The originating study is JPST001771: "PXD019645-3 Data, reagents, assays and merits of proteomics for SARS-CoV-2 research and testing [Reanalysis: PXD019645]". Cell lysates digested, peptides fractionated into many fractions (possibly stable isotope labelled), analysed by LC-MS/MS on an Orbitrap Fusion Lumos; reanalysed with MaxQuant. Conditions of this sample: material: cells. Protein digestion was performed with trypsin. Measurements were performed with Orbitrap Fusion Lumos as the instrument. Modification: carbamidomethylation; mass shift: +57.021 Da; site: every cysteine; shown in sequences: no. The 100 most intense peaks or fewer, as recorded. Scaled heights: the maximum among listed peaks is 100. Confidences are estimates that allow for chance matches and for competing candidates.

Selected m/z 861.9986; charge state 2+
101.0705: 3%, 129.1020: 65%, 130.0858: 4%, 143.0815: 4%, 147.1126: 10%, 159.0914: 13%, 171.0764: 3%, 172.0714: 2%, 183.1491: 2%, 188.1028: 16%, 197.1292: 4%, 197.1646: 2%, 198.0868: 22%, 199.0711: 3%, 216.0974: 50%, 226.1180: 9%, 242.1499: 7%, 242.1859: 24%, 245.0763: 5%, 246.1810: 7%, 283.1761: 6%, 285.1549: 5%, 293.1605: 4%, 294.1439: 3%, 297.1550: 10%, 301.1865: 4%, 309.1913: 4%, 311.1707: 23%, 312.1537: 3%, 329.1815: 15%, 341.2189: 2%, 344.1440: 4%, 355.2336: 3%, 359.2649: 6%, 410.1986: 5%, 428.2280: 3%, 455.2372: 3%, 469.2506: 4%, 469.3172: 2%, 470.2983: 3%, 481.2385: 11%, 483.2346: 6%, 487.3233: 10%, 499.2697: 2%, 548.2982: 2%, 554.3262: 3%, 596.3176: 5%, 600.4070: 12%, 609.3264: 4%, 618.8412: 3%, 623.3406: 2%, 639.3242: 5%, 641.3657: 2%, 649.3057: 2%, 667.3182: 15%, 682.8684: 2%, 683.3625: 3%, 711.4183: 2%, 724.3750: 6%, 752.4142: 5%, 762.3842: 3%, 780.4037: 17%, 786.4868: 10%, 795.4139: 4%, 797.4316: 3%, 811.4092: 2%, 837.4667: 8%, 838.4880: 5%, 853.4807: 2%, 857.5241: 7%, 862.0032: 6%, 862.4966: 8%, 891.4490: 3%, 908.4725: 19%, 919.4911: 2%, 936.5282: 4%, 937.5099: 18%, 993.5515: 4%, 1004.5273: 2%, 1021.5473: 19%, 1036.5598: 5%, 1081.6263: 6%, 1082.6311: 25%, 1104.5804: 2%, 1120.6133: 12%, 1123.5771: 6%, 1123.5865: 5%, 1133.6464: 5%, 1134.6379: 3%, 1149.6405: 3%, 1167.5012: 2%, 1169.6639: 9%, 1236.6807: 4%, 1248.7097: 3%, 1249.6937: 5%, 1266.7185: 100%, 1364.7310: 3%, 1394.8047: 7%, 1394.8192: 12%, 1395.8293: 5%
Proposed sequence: NTLKPSPQAWLQLVK
ID confidence: 99%
Molecular formula: C80H131N21O21; Calculated monoisotopic mass: 1721.9828 Da; Matched intensity: 72%; Backbone bonds with an ion: 12 of 14; Observed mass: 1721.983 Da; Stretches of unproven order: N1-T2, P7-Q8
Annotated peaks:
1266.7185: y11+
129.1020: y1-H2O+
216.0974: b2+
1082.6311: y9+
242.1859: LK internal
311.1707: b3-H2O+
198.0868: b2-H2O+
937.5099: b9+
188.1028: a2+
329.1815: b3+
667.3182: PSPQAW internal
159.0914: Imm-W
600.4070: y5+
1394.8192: y12+
481.2385: PSPQA internal
786.4868: y6+
147.1126: y1+
487.3233: y4+
297.1550: PQA internal
226.1180: PQ internal
1169.6639: y10+
246.1810: y2+
857.5241: y7+
242.1499: LQ internal
724.3750: PQAWLQ internal
483.2346: PQAW internal
359.2649: y3+
862.0032: precursor++
596.3176: PQAWL internal
1123.5865: b10+
1249.6937: y11-NH3+
1395.8293: y12+ M+1
1236.6807: b11+
130.0858: y1-NH3+
301.1865: a3+
1364.7310: b12+
1248.7097: y11-H2O+
312.1537: b3-NH3+
101.0705: Imm-Q
355.2336: LQL internal
428.2280: WLQ internal
554.3262: b5+
470.2983: y4-NH3+
618.8412: b11++
199.0711: b2-NH3+
341.2189: QLV internal
641.3657: b6+
853.4807: precursor-NH3++
919.4911: b9-H2O+
499.2697: QAWL internal
682.8684: b12++